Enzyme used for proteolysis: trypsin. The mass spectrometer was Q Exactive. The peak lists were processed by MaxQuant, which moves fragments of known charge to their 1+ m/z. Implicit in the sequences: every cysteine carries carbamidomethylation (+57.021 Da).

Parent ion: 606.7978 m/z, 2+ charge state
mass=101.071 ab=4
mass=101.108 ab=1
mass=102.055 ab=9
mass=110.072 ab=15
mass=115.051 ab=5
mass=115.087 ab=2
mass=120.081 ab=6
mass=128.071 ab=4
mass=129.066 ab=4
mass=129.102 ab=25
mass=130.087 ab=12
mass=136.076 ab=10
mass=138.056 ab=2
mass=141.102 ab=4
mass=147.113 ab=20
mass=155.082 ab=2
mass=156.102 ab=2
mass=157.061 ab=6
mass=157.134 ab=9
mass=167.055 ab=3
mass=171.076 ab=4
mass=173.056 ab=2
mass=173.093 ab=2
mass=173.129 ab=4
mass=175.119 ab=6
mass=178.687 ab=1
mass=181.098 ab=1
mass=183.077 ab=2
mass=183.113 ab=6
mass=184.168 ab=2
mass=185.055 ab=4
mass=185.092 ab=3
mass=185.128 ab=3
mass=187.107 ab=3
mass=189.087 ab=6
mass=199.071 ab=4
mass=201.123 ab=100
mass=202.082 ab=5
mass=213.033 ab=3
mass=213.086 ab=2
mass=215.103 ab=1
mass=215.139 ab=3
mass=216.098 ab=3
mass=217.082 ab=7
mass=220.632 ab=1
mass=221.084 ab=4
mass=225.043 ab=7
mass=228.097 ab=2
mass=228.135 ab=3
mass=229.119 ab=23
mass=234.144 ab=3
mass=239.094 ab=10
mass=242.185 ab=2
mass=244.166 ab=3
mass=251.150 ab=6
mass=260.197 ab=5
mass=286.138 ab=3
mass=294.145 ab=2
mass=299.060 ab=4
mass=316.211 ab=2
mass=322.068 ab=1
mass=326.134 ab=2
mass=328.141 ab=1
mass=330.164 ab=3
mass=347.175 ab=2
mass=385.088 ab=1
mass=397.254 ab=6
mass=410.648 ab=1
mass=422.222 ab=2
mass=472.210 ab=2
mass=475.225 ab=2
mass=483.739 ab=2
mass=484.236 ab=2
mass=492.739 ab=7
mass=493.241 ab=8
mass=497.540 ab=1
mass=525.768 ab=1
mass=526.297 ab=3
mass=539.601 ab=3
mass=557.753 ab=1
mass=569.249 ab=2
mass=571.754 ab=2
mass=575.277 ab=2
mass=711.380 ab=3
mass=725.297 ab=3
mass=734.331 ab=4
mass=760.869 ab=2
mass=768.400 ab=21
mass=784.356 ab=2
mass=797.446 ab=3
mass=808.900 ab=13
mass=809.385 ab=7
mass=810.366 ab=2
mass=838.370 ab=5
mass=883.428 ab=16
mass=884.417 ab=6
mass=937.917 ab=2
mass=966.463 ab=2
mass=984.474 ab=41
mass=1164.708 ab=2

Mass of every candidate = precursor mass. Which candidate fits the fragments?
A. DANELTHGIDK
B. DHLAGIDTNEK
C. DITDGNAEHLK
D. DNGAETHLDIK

C, sequence DITDGNAEHLK. The counts of b and y ions that match are 2 for A, 1 for B, 11 for C and 4 for D.

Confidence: near certain
Assigned peaks:
immonium K 101.108
immonium E 102.055
immonium H 110.072
y1-H2O 129.102
y1-NH3 130.087
y1 147.113
internal DG 173.056
internal TD-CO 189.087
internal TD-H2O 199.071
a2 201.123
internal IT 215.139
internal TD 217.082
b2 229.119
y2-H2O 242.185
internal HL 251.150
y2 260.197
b3 330.164
y3 397.254
y9-H2O++ 483.739
y9-H2O++ M+1 484.236
y9++ 492.739
y9++ M+1 493.241
y4 526.297
y6 711.380
y7 768.400
y8 883.428
y9-H2O 966.463
y9 984.474